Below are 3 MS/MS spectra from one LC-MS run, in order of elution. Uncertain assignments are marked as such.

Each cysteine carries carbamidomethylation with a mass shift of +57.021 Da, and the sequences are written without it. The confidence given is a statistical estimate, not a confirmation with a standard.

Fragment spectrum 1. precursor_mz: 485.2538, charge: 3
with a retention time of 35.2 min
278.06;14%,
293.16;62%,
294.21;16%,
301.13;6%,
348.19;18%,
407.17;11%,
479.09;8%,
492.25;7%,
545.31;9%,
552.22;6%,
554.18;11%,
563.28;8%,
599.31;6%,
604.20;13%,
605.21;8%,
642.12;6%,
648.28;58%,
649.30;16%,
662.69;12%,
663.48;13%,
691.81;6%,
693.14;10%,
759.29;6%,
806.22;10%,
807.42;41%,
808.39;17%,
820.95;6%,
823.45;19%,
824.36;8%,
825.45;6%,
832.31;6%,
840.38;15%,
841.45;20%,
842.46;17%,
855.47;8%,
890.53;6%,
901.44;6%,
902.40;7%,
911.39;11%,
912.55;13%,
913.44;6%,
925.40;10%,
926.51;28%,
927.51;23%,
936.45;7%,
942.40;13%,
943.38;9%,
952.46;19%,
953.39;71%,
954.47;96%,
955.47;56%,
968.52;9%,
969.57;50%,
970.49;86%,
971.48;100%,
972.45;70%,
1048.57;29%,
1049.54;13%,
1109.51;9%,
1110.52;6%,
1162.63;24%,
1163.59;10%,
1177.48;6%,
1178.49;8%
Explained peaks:
278.06: z2
293.16: c2
294.21: y2
407.17: z3
554.18: z4
648.28: c5
663.48: y10^2
807.42: z6
823.45: y6
901.44: c7
936.45: z7
952.46: y7
1048.57: c8
1162.63: z9
1178.49: y9
First choice: KFEPERPFEFK (secure, 99%)
Precursor mass error: -0.4 ppm
Matched intensity: 26%
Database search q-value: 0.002
Protein match: Sulfite reductase [NADPH] subunit beta (MET5, P47169)
Protein positions: 1191-1201

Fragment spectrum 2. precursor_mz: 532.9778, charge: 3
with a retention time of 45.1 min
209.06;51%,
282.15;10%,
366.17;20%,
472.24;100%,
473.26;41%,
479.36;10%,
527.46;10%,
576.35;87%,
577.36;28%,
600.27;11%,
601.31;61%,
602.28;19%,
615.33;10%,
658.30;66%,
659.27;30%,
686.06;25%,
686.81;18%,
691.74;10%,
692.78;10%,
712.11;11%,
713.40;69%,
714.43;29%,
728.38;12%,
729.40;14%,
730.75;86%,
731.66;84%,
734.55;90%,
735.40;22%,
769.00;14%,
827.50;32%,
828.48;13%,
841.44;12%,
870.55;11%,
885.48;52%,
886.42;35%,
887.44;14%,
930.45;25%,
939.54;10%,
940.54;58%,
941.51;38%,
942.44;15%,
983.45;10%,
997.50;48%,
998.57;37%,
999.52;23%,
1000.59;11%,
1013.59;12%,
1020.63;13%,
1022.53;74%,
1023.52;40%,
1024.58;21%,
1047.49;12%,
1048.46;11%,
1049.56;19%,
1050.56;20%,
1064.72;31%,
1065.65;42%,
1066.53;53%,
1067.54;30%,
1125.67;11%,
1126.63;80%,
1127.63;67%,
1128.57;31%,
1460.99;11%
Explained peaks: -
First choice: unidentified

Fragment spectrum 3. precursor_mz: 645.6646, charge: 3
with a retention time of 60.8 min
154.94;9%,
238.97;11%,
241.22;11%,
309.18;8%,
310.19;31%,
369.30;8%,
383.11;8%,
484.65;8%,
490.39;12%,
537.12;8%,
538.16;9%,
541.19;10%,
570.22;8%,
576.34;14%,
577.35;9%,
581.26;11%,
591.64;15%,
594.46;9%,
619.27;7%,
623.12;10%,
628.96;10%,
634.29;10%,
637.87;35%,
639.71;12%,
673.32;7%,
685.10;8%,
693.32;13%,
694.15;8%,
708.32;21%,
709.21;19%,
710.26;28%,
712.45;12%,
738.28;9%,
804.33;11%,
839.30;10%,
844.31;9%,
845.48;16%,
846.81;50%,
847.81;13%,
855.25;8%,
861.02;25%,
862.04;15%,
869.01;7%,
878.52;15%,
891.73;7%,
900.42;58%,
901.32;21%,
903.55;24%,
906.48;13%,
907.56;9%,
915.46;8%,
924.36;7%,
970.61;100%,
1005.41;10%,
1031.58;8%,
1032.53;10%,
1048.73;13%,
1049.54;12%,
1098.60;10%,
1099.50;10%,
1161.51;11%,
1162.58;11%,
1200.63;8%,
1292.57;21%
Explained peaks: -
First choice: no confident match

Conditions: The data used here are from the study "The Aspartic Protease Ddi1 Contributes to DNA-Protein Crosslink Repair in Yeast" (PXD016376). The sample was prepared from Saccharomyces cerevisiae. Proteins were digested with trypsin. Spectra from Orbitrap Fusion, fragmentation method EThcD. Low-resolution MS/MS; allow 0.5 m/z on fragment masses.